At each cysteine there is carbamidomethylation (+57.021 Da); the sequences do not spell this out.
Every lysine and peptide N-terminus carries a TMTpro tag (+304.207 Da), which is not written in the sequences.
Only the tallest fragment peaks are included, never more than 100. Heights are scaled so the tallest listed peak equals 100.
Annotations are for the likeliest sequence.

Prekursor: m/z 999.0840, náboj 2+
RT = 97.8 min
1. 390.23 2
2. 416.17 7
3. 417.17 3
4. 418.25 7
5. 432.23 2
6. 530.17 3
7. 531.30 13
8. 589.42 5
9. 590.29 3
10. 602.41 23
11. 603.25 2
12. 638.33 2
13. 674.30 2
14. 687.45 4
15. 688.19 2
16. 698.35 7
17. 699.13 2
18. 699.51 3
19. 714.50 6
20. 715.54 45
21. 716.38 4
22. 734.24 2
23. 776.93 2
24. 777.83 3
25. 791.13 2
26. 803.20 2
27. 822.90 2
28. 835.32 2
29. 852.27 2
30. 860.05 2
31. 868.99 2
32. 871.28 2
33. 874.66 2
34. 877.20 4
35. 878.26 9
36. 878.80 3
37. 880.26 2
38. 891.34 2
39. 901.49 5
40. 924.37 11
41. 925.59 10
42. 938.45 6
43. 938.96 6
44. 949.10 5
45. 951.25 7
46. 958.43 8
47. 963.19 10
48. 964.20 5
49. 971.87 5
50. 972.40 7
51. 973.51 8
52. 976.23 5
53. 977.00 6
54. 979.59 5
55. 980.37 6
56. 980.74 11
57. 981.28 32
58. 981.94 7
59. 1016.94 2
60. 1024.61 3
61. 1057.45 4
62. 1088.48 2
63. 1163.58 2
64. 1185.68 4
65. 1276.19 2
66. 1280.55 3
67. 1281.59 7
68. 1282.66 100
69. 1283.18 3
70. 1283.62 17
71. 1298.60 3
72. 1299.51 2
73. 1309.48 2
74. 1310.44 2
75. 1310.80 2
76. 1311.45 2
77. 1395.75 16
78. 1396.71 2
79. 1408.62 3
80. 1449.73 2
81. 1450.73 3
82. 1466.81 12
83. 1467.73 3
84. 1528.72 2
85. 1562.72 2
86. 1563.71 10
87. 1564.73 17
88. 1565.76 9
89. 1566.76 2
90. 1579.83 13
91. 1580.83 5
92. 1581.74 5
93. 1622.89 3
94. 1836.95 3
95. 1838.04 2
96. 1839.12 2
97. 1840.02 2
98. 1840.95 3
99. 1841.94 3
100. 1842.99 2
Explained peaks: 674.30: y6; 973.51: y9 +AVE; 1088.48: y10 +D; 1185.68: y11 +P; 1282.66: y12 +P; 1395.75: y13 +L; 1466.81: y14 +A; 1579.83: y15 +L; 418.25: b1 +L; 531.30: b2 +L; 602.41: b3 +A; 715.54: b4 +L; 1024.61: b7 +PPD; 1622.89: b13; 1449.73: y14-NH3; 687.45: a4; 603.25: b3 iso1; 716.38: b4 iso1; 1396.71: y13 iso1; 1467.73: y14 iso1; 1580.83: y15 iso1
Plausible peptides:
1. LLALPPDAVELADVTR (confidence 99%)
Mods: only the fixed ones
Elemental formula: C84[13C]7H154N20[15N]2O27
Precursor mass error: +0.3 ppm
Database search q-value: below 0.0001
Source protein: NACHT domain-containing protein (KY5_6371, A0A291QI41)
Residues: 933-948

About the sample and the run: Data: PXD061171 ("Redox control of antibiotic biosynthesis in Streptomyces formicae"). Organism of origin: Streptomyces formicae. The sample: material: whole-cell biomass; medium: SFM agar; time: 5 days growth. The proteins were cleaved with trypsin. MS2 spectra: CID, acquired on Orbitrap Eclipse. Fragments were measured at unit resolution, so match them within 0.5 m/z.